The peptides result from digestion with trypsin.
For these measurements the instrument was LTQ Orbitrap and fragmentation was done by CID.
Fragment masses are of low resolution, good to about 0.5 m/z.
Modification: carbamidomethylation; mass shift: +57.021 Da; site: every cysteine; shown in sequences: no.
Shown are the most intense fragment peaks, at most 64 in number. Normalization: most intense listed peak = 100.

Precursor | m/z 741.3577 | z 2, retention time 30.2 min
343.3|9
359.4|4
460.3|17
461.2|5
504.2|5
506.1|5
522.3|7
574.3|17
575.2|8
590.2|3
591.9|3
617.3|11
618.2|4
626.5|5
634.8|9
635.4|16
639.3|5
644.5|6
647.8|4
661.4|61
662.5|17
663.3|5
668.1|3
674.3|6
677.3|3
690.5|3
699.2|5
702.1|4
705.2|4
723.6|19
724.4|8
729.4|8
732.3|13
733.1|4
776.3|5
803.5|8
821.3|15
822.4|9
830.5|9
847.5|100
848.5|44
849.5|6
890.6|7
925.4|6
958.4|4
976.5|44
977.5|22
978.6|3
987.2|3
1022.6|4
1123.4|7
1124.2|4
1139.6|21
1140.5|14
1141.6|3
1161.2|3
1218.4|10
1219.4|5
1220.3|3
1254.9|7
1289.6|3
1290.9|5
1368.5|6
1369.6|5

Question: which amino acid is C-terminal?
R = arginine.

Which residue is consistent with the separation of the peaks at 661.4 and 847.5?
Delta = 186.1; match: tryptophan (W) (residue mass 186.1).

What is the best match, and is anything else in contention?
{"IGGDYEWSNTLAR": "near certain"}

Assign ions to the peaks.
- 460.3: y(4)
- 574.3: y(5) +N
- 661.4: y(6) +S
- 847.5: y(7) +W
- 976.5: y(8) +E
- 1139.6: y(9) +Y
- 343.3: b(4)
- 506.1: b(5) +Y
- 635.4: b(6) +E
- 821.3: b(7) +W
- 1022.6: b(9) +SN
- 1123.4: b(10) +T
- 830.5: y(7)-NH3
- 958.4: y(8)-H2O
- 617.3: b(6)-H2O
- 803.5: b(7)-H2O
- 1289.6: b(12)-H2O
- 732.3: precursor-H2O^2
- 461.2: y(4)+i
- 575.2: y(5)+i
- 618.2: b(6)-H2O+i
- 662.5: y(6)+i
- 822.4: b(7)+i
- 848.5: y(7)+i
- 977.5: y(8)+i
- 1124.2: b(10)+i
- 1140.5: y(9)+i

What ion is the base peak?
m/z 847.5 = y(7); the last 7 residues (WSNTLAR), charge 1+.